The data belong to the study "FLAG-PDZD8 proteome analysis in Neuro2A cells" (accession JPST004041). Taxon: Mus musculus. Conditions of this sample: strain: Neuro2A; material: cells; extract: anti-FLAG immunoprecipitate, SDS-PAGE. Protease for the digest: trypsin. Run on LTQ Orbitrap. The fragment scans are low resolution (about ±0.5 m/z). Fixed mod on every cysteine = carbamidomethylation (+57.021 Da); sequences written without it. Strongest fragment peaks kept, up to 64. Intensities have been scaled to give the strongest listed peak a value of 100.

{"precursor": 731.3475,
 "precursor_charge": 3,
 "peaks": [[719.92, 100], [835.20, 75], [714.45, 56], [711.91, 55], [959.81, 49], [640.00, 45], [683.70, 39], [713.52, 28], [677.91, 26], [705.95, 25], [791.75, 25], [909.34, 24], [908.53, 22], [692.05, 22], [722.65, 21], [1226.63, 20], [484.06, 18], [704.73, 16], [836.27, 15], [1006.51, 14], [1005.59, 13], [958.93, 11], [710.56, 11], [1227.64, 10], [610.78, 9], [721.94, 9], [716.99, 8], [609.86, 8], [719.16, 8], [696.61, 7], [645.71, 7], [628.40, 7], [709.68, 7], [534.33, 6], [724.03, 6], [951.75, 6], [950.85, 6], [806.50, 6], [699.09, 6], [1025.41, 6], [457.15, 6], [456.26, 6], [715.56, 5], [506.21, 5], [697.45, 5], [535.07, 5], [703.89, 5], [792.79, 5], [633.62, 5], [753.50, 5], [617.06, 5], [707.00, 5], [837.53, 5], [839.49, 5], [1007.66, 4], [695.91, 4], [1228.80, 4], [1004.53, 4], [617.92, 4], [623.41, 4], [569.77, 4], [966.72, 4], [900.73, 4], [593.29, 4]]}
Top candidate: GSMTM[Oxidation]SCPWATPQLPDKLR
Posterior probability: 0.75
Other candidates: GSM[Oxidation]TMSCPWATPQLPDKLR (prob. 0.15)
Protein: Monofunctional C1-tetrahydrofolate synthase, mitochondrial (Mthfd1l, Q3V3R1); Residues: 243-261; Species: Mus musculus; Measured neutral mass: 2191.021 Da
Identified fragments under the best match:
y14^2 835.20
y16^3 640.00
y17^3 683.70
y13^2 791.75
y15^2 908.53
b11 1226.63
y8^2 484.06
y16^2 958.93
b11 13C 1227.64
y5 628.40
y9^2 534.33
b5-H2O 506.21
y8 966.72
b6-H2O 593.29